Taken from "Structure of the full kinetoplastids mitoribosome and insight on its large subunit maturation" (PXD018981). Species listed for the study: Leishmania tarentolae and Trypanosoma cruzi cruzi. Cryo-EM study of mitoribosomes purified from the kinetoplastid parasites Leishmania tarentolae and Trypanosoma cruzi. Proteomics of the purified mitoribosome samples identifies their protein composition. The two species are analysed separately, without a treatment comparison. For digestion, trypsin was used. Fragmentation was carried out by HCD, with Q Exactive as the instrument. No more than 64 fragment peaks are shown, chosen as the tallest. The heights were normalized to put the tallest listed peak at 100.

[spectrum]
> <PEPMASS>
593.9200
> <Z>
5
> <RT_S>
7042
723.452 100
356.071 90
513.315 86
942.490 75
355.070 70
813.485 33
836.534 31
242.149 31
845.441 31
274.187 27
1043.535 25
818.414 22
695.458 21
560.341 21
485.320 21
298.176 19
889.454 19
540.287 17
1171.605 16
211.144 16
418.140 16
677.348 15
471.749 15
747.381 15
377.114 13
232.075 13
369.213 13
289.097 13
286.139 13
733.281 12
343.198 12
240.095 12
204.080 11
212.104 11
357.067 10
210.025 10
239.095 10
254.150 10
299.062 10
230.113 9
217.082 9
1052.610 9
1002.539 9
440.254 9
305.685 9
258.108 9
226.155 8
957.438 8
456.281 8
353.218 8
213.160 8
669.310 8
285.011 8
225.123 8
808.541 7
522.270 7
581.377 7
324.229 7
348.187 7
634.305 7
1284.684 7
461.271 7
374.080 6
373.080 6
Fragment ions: 274.187 [y2 +VR]; 540.287 [y4 +HE]; 677.348 [y5 +H]; 845.441 [y7 +PA]; 942.490 [y8 +P]; 471.749 [y8(2+)]; 1043.535 [y9 +T]; 522.270 [y9(2+)]; 1171.605 [y10 +Q]; 1284.684 [y11 +I]; 818.414 [y22(3+)]; 513.315 [b5]; 305.685 [b6(2+) +P]; 723.452 [b7 +L]; 836.534 [b8 +L]; 1052.610 [b10 +SE]; 485.320 [a5]; 695.458 [a7]; 808.541 [a8]; 204.080 [int. C[Carbamidomethyl]A-CO]; 211.144 [int. PL]; 212.104 [int. QT-H2O]; 213.160 [int. VL]; 217.082 [int. SE]; 230.113 [int. QT]; 232.075 [int. C[Carbamidomethyl]A]; 242.149 [int. IQ]; 258.108 [int. AGE]; 286.139 [int. GEV]; 289.097 [int. C[Carbamidomethyl]AG]; 324.229 [int. PLL]; 343.198 [int. IQT]; 377.114 [int. SEC[Carbamidomethyl]]; 418.140 [int. EC[Carbamidomethyl]AG]; 456.281 [int. LIQT]; 669.310 [int. PPAHHE]
Top candidate: GRLSVPLLSEC[Carbamidomethyl]AGEVLIQTPPAHHEVR
Estimated probability: 99%
Elemental formula: C129H213N39O39S
Precursor error: +1.1 ppm
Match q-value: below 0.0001
From protein: Uncharacterized protein (LtaPh_3120300, A0A640KQ07)
Position in protein: 42-68
Precursor neutral mass: 2964.564 Da